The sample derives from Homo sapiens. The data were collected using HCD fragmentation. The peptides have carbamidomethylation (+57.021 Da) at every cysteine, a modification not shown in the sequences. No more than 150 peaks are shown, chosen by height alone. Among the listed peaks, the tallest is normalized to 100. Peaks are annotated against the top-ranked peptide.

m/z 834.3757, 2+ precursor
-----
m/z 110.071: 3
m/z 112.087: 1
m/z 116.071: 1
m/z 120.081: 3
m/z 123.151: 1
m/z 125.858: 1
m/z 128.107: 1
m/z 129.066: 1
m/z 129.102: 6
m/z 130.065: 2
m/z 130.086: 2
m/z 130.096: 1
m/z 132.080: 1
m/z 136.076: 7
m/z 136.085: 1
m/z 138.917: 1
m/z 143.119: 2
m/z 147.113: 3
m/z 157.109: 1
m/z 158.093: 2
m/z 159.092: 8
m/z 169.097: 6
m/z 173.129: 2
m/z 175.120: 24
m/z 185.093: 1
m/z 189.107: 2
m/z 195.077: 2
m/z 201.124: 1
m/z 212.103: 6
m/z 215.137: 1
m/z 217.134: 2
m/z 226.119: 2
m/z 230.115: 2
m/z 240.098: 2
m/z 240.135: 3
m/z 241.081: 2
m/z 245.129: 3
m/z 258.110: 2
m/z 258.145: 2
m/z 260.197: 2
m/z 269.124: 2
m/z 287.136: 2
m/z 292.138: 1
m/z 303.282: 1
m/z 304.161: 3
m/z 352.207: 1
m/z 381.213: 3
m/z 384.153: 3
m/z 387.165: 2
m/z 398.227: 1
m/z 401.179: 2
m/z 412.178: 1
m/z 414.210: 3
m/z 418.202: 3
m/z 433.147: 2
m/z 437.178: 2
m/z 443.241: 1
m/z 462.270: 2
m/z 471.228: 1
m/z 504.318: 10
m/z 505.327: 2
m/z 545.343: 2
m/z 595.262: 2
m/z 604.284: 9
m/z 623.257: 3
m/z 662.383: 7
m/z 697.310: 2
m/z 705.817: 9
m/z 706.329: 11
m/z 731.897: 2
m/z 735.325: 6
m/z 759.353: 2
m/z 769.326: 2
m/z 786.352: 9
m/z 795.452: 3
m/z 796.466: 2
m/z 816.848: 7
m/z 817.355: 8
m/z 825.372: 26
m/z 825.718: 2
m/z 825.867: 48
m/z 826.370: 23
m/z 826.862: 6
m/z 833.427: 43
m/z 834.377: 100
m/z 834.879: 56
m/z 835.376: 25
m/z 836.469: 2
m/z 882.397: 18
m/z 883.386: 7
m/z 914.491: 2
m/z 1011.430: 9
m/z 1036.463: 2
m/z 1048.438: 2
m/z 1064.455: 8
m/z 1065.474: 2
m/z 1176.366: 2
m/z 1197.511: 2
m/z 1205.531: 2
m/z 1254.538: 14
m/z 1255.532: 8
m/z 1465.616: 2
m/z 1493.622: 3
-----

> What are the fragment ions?
- 175.12: y1
- 304.16: y2
- 418.20: y3
- 604.28: y4
- 735.33: y5
- 882.40: y6
- 1011.43: y7
- 1197.51: y8
- 1254.54: y9
- 705.82: y10++
- 258.11: b2
- 414.21: b3
- 471.23: b4
- 786.35: b6
- 1064.46: b8
- 1493.62: b11
- 157.11: y1-H2O
- 158.09: y1-NH3
- 287.14: y2-NH3
- 401.18: y3-NH3
- 697.31: y10-NH3++
- 240.10: b2-H2O
- 241.08: b2-NH3
- 769.33: b6-NH3
- 230.12: a2
- 1036.46: a8
- 825.37: precursor-H2O++
- 825.87: precursor-NH3++
- 834.38: precursor++
- 112.09: imm. R-NH3
- 120.08: imm. F
- 159.09: imm. W
- 826.37: precursor-NH3++ M+1
- 834.88: precursor++ M+1
- 835.38: precursor++ M+2
- 1255.53: y9 M+1

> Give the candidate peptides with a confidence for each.
QERGWEFMWNER, probability 99%

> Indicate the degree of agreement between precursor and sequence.
m/z (calc) = 834.3728; error = +3.5 ppm.

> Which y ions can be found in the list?
y1, y2, y3, y4, y5, y6, y7, y8, y9 and y10.

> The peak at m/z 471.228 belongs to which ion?
m/z 471.228 is b4: the first 4 residues (QERG), charge 1+.

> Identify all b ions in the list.
b2, b3, b4, b6, b8 and b11.